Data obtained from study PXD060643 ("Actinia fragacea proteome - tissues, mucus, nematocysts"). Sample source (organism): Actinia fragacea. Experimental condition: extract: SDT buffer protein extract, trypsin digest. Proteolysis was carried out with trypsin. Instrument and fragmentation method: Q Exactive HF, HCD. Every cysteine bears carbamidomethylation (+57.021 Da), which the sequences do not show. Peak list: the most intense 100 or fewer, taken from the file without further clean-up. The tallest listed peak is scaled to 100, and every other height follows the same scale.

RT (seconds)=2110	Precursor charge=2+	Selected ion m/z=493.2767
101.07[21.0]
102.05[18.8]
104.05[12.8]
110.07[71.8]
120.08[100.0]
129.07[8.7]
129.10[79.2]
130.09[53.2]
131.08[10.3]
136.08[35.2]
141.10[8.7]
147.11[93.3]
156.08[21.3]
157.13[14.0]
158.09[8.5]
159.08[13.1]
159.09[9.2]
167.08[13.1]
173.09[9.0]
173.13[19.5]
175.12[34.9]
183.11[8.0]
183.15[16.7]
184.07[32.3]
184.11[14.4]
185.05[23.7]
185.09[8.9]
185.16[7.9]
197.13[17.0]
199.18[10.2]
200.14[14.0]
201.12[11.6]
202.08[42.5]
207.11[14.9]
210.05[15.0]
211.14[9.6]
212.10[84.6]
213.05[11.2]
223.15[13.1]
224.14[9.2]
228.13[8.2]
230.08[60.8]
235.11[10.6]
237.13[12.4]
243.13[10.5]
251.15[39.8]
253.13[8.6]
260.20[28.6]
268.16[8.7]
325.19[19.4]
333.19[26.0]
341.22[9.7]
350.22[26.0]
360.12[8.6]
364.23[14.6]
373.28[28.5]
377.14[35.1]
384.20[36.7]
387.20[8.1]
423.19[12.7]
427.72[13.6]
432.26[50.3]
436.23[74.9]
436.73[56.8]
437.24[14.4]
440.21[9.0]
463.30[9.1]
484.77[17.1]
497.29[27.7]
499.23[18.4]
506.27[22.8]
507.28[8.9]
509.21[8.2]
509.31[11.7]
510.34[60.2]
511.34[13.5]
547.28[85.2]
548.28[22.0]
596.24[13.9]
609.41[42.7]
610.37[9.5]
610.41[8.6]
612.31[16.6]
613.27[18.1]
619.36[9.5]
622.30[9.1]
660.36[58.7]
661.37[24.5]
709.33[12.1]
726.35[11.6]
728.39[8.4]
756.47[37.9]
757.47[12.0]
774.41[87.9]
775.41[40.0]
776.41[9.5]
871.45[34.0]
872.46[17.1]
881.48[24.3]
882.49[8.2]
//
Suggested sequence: NDFVHLIK [very high, 99%]
Modified residues: none; Formula: C46H72N12O12; Calculated mass: 984.5393 Da; Matched intensity: 40%; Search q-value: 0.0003; From protein: Myosin regulatory light polypeptide 9-like (LOC116288977, A0A6P8H882); Position in protein: 159-166
Fragment ions: imm H (110.07), imm F (120.08), y1-18 (129.10), y1-17 (130.09), y1 (147.11), a2 (202.08), b2-17 (213.05), b2 (230.08), y2 (260.20), VHL internal (350.22), b3-17 (360.12), HLI internal (364.23), y3 (373.28), b3 (377.14), FVH internal (384.20), VHLI internal (463.30), precursor-17(2+) (484.77), FVHL internal (497.29), DFVH internal (499.23), y4 (510.34), y4 M+1 (511.34), b5-17 (596.24), y5 (609.41), y5 M+1 (610.41), b5 (613.27), b6-17 (709.33), b6 (726.35), y6 (756.47), y6 M+1 (757.47)